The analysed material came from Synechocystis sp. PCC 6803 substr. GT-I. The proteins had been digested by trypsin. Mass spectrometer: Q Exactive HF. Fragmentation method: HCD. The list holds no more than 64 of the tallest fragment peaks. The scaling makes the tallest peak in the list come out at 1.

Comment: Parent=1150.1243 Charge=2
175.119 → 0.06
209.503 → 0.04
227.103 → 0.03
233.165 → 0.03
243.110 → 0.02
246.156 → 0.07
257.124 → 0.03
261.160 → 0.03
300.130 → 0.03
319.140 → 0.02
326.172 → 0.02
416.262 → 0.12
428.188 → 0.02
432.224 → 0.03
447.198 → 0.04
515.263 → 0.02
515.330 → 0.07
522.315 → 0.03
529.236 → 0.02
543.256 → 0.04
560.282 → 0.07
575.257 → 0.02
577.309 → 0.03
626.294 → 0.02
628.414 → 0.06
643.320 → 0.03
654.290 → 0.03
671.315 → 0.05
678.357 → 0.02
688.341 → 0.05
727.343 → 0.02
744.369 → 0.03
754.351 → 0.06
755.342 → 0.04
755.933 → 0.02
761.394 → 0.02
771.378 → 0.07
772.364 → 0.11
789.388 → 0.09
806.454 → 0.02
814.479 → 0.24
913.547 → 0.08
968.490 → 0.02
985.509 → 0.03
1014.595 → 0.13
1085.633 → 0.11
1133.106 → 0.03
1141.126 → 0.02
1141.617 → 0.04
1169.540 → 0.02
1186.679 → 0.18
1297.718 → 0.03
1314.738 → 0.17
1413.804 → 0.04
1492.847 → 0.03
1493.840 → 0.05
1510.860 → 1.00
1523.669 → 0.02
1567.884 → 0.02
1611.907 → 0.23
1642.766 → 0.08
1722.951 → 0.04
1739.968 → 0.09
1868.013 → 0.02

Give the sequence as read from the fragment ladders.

The uncharged mass of the precursor at m/z 1150.1243 (2+) is 2298.234 Da.

y ladder, read from the C-terminal end, beginning with water plus a proton (19.018):
y1 175.119: +156.101 = R
y2 246.156: +71.037 = A
y4 416.262: +170.106 = a gap, perhaps A + V, or G + L/I
y5 515.330: +99.068 = V
y6 628.414: +113.084 = L/I
y ion 814.479: +186.065 = a gap, perhaps W, or A + D, or E + G
y ion 913.547: +99.068 = V
y ion 1014.595: +101.048 = T
y ion 1085.633: +71.038 = A
y ion 1186.679: +101.046 = T
y ion 1314.738: +128.059 = Q
y ion 1413.804: +99.066 = V
y ion 1510.860: +97.056 = P
y ion 1611.907: +101.047 = T
y ion 1739.968: +128.061 = Q
y ion 1868.013: +128.045 = Q
Going from the last y ion to the whole peptide (MH+): 431.23 = residues left unassigned

From the N-terminus, the b series, with one proton (1.007) as its origin:
b2 261.160: +260.153 = a gap, perhaps F + L/I
b4 432.224: +171.064 = a gap, perhaps G + N
b5 560.282: +128.058 = Q
b6 688.341: +128.059 = Q
b7 789.388: +101.047 = T
b9 985.509: +196.121 = a gap, perhaps P + V

Reading, N- to C-terminus: (260.153 Da)(171.064 Da)QQTPVQTATV(186.065 Da)LV(170.106 Da)AR (unresolved stretches are given as masses). Leu and Ile weigh the same, so both are written L.

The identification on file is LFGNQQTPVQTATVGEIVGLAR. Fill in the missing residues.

260.153 = LF (calculated 260.152)
171.064 = GN (calculated 171.064)
186.065 = GE (calculated 186.064)
170.106 = GL (calculated 170.106)
Total: 2298.233 Da calculated, 2298.234 Da from the precursor.

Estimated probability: 0.99
Annotated peaks: y1 175.119, y2 246.156, y4 416.262, y5 515.330, y6 628.414, y8 814.479, y9 913.547, y10 1014.595, y11 1085.633, y12 1186.679, y13 1314.738, y14 1413.804, y15 1510.860, y15^2+ 755.933, y16 1611.907, y16^2+ 806.454, y17 1739.968, y18 1868.013, b2 261.160, b4 432.224, b5 560.282, b6 688.341, b7 789.388, b9 985.509, y13-17 1297.718, y15-18 1492.847, y15-17 1493.840, y17-17 1722.951, b5-17 543.256, b6-17 671.315, b7-18 771.378, b7-17 772.364, b9-17 968.490, a2 233.165, a7 761.394, p-18^2+ 1141.126, p-17^2+ 1141.617, int NQ 243.110, int QQ 257.124, int GNQ 300.130, int FGN 319.140, int GNQQ 428.188, int FGNQ 447.198